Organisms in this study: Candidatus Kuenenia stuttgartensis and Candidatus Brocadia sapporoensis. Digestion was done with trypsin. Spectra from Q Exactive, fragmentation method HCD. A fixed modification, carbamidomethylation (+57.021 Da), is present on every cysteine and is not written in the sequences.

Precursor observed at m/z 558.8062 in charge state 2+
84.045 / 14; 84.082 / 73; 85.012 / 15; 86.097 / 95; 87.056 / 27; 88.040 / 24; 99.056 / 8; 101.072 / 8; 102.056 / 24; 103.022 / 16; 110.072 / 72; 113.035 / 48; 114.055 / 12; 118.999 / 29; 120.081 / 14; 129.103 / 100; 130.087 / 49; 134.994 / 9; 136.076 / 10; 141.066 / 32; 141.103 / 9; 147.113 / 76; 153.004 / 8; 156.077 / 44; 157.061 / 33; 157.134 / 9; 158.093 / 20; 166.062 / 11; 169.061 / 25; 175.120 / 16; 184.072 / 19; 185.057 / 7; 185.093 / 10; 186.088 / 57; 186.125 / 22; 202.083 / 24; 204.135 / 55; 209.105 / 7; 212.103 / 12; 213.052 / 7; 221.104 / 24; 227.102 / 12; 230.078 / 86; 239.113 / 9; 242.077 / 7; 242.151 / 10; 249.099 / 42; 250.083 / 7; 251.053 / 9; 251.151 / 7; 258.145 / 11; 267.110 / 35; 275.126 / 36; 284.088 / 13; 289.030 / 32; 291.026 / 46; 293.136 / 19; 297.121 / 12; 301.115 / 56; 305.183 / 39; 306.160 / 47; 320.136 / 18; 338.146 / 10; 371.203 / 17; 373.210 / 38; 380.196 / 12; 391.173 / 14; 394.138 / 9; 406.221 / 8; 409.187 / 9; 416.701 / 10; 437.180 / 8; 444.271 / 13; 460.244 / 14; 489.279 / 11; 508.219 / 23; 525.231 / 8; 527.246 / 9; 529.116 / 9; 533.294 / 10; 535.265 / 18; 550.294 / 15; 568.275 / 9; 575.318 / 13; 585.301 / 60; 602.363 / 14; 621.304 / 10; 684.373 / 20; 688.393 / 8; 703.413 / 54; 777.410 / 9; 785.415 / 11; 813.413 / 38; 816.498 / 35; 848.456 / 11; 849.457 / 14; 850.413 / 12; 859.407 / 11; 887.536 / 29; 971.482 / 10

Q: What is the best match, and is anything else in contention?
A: NDALTIRGEK
Confidence in the match: confident

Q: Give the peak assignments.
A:
* 129.103 = y1-H2O
* 86.097 = L/I immonium
* 230.078 = b2
* 147.113 = y1
* 84.082 = K-NH3 immonium
* 301.115 = b3
* 703.413 = y6
* 130.087 = y1-NH3
* 816.498 = y7
* 887.536 = y8
* 87.056 = a1
* 88.040 = D immonium
* 202.083 = a2
* 102.056 = E immonium
* 550.294 = parent-NH3^2
* 84.045 = E-H2O immonium
* 602.363 = y5
* 284.088 = b3-NH3
* 444.271 = y8^2
* 258.145 = y2-H2O
* 489.279 = y4
* 213.052 = b2-NH3
Probable co-eluting peptide: EHAAVFSPEK (2+, m/z 557.78): b2 267.110, b3 338.146, y3 373.210, b4 409.187, y4 460.244, y8 848.456